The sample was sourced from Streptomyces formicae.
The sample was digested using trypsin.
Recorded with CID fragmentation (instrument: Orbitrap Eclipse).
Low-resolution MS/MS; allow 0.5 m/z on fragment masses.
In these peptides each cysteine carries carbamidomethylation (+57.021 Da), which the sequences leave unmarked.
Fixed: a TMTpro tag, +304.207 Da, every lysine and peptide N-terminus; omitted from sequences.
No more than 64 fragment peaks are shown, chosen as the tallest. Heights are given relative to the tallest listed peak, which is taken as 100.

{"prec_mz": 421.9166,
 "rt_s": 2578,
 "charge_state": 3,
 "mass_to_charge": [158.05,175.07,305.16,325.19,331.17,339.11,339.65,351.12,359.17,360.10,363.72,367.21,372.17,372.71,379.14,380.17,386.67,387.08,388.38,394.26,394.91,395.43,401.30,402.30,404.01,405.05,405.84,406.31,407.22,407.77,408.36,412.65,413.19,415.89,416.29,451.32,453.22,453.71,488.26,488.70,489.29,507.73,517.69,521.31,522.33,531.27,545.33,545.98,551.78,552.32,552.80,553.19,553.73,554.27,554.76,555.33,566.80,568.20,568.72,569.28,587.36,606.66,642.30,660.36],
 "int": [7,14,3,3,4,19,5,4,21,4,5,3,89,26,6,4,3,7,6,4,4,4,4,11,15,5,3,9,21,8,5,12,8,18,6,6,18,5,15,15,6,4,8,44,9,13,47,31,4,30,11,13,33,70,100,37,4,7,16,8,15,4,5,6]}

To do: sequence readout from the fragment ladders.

At charge 3+, a precursor m/z of 421.9166 gives a neutral mass of 1262.728 Da.

The y series goes from the C-terminus, and its starting value is water plus a proton (19.018):
y1 175.07: +156.05 = R
y3 359.17: +184.10 = a gap consistent with A + L/I, or P + S
y4 488.26: +129.09 = E
y5 587.36: +99.10 = V
The last y ion falls 676.38 short of MH+, which corresponds to a mass that would fit W + W, after taking off the terminal +304.21

Start at 1.007 (a proton) and follow the b series from the N-terminus:
b1 406.31: +405.30 = T with the terminal +304.21
b2 521.31: +115.00 = D

From b 521.31, y 587.36 and the neutral mass: 156.07 = R

That gives TDRVE<184.10>R; these steps do not settle the rest.

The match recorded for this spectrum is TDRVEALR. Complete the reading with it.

184.10 = AL (calculated 184.121)
Calculated mass 1262.727 Da; observed 1262.728 Da.

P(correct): 99%
What each peak is:
y1-17 158.05
y1 175.07
b3^2+ 339.11
y3 359.17
y3 isotope 360.10
y6^2+ 372.17
b1 406.31
precursor-18^3+ 415.89
b5^2+ 453.22
y4 488.26
b6^2+ 488.70
b2 521.31
b2 isotope 522.33
b7^2+ 545.33
y5 587.36
b3-17 660.36